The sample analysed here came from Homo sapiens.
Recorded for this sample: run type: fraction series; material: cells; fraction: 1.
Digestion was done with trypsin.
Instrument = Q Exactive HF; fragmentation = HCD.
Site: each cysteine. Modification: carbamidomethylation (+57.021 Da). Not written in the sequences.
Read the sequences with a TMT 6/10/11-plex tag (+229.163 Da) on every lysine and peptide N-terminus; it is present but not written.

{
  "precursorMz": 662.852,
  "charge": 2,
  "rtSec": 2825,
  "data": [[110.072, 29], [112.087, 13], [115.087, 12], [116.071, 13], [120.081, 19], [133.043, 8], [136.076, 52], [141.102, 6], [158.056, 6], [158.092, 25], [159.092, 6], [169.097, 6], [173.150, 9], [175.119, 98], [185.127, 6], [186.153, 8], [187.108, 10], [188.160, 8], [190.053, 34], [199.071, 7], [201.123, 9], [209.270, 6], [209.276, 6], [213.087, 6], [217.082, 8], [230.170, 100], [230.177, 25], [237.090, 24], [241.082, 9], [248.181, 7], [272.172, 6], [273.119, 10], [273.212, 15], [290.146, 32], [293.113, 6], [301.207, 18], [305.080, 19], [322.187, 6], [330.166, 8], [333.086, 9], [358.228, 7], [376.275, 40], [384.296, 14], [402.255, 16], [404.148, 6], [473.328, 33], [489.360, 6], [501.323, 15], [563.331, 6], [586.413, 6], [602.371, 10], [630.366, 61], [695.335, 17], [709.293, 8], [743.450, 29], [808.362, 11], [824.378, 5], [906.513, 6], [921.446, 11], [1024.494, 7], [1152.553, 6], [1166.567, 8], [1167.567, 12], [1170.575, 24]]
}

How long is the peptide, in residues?
Residues: 9.

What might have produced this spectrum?
- ATVELYEDR, firm, 99%

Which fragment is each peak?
[(175.12, "y1 +R"), (290.15, "y2 +D"), (695.34, "y5 +LYE"), (824.38, "y6 +E"), (1024.49, "y8 +TV"), (301.21, "b1 +A"), (402.26, "b2 +T"), (501.32, "b3 +V"), (630.37, "b4 +E"), (743.45, "b5 +L"), (906.51, "b6 +Y"), (158.09, "y1-NH3"), (273.12, "y2-NH3"), (273.21, "a1"), (473.33, "a3"), (602.37, "a4"), (201.12, "int. TV"), (293.11, "int. YE"), (330.17, "int. TVE"), (112.09, "imm. R-NH3"), (136.08, "imm. Y"), (230.17, "cleaved tag")]

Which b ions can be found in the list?
b1, b2, b3, b4, b5 and b6.

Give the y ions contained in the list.
y1, y2, y5, y6 and y8.

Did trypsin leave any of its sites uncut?
It has none.

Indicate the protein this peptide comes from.
[Pyruvate dehydrogenase (acetyl-transferring)] kinase isozyme 3, mitochondrial (PDK3, Q15120), residues 255 to 263.